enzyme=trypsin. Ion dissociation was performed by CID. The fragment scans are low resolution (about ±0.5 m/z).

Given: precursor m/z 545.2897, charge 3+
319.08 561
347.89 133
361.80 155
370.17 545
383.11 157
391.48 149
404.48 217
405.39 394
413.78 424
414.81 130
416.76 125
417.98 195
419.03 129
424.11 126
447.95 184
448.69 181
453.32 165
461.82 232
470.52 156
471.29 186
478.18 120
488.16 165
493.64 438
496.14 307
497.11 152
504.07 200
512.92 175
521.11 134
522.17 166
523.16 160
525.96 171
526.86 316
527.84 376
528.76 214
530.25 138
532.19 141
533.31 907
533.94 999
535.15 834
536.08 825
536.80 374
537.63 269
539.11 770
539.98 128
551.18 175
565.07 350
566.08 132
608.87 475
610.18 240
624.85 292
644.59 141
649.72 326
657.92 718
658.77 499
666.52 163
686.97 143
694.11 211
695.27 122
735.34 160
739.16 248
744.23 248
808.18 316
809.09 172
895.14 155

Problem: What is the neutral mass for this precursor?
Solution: 1632.847 Da; that is (m/z − 1.00728) times 3.

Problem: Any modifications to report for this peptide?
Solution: The answer is no.

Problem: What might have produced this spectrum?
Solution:
1) RLLLNESNEFVGDK, 0.99

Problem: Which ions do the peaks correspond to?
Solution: 539.11 = prec-H2O^3+; 319.08 = y3; 370.17 = b6^2+; 608.87 = b10^2+; 413.78 = b7^2+; 565.07 = y5; 808.18 = y7; 496.14 = b4; 744.23 = b13^2+; 739.16 = b6 or y13^2+; 610.18 = b5; 694.11 = y6; 417.98 = y4; 447.95 = y8^2+; 809.09 = y7 M+1; 383.11 = b3; 470.52 = b8^2+; 895.14 = y8; 686.97 = b12^2+; 566.08 = y5 M+1; 695.27 = y6 M+1; 478.18 = b4-H2O

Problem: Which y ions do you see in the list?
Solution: y3, y4, y5, y6, y7 and y8.

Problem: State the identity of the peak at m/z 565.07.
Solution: The ion observed at m/z 565.07 is y5. It represents the last 5 residues (FVGDK), charge 1+.

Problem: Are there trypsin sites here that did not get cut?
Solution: 1, located after R1.

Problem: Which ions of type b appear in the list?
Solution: b3, b4, b5, b6, b7, b8, b10, b12 and b13.